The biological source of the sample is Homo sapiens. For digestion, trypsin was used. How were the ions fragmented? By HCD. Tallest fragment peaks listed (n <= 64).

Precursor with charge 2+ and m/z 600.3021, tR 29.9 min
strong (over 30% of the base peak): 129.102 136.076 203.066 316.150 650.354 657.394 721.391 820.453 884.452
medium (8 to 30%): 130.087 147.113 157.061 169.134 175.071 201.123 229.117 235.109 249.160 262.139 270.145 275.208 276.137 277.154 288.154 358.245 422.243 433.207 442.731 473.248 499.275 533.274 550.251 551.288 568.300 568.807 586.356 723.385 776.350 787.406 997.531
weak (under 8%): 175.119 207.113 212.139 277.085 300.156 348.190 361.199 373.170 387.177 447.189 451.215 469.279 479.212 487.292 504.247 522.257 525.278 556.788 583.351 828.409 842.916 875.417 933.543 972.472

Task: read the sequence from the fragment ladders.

Charge 2+ and m/z 600.3021 put the neutral mass of the precursor at 1198.590 Da.

Stepping through the y ions from the C-terminus, beginning from water plus a proton (19.018):
y1 147.113: +128.095 = K
y2 275.208: +128.095 = K
y3 422.243: +147.035 = M(+15.99)
y4 551.288: +129.045 = E
y5 650.354: +99.066 = V
y6 721.391: +71.037 = A
y7 884.452: +163.061 = Y
y8 997.531: +113.079 = L/I
Gap from the last y ion to MH+: 202.07 = tentatively A + M, or D + S, order unknown

b ladder, starting at 1.007 for a proton, read from the N-terminus:
b2 203.066: +202.059 = tentatively A + M, or D + S, order unknown
b3 316.150: +113.084 = L/I
b4 479.212: +163.062 = Y
b5 550.251: +71.039 = A

The steps fix (202.059 Da)LYAVEM[+15.9949]KK, where a mass stands for residues that they leave open. I and L are not distinguished.

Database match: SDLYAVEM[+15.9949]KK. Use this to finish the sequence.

202.059 = SD (calculated 202.059)
Its calculated mass is 1198.590 Da, and the precursor gives 1198.590.

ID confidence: firm, 99%
Assignments:
147.113 y1
275.208 y2
422.243 y3
551.288 y4
650.354 y5
721.391 y6
361.199 y6 2+
884.452 y7
442.731 y7 2+
997.531 y8
499.275 y8 2+
556.788 y9 2+
203.066 b2
316.150 b3
479.212 b4
550.251 b5
129.102 y1-H2O
130.087 y1-NH3
358.245 y3-CH4SO
533.274 y4-H2O
586.356 y5-CH4SO
657.394 y6-CH4SO
820.453 y7-CH4SO
933.543 y8-CH4SO
175.071 a2
288.154 a3
451.215 a4
522.257 a5
568.300 p-CH4SO 2+
201.123 int. DL-CO
207.113 int. YA-CO
229.117 int. DL
235.109 int. YA
249.160 int. LY-CO
276.137 int. M[+15.9949]K
277.085 int. EM[+15.9949]
277.154 int. LY
300.156 int. AVE
348.190 int. LYA
447.189 int. AVEM[+15.9949]
504.247 int. VEM[+15.9949]K
136.076 imm. Y